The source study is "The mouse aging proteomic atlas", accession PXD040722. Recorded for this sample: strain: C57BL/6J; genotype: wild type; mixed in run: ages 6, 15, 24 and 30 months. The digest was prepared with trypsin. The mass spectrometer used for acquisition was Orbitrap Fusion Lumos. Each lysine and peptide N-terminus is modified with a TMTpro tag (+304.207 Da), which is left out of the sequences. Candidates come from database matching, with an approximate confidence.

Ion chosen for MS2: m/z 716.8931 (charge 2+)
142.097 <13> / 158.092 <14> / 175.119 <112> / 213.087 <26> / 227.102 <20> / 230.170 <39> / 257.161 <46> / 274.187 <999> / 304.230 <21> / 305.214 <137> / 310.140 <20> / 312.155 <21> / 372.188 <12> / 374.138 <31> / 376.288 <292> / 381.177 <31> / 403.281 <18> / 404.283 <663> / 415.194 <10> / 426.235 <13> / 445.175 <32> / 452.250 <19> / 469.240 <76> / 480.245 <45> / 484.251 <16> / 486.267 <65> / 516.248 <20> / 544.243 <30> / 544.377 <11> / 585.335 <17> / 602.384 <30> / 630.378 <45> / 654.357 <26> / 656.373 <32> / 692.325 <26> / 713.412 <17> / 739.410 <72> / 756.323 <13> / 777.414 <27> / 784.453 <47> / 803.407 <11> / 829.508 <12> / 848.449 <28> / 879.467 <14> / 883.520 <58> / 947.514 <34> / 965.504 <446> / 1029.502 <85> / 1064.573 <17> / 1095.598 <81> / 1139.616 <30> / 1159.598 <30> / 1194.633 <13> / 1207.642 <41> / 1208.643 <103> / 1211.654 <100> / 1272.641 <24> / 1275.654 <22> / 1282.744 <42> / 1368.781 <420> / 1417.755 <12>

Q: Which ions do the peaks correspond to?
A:
158.092	y1-NH3
175.119	y1
213.087	internal PD
227.102	internal PE
257.161	y2-NH3
274.187	y2
305.214	tag ion
312.155	internal VPD
372.188	y3-NH3
374.138	internal PEM[+15.9949]
376.288	a1
404.283	b1
445.175	internal PEM[+15.9949]A
469.240	y4-NH3
486.267	y4
544.243	internal PEM[+15.9949]AV
585.335	y5
602.384	a3
630.378	b3
656.373	y6
713.412	b4-CH4SO
739.410	y7-CH4SO
777.414	b4
784.453	b5-CH4SO
803.407	y7
848.449	b5
883.520	b6-CH4SO
947.514	b6
965.504	y9-CH4SO
1029.502	y9
1095.598	b8-CH4SO
1159.598	b8

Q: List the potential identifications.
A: VPEM[+15.9949]AVPDVR (prob. 0.99)

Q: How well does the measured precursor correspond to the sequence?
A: From the calculated m/z, 716.8931, an error of 0.0 ppm follows.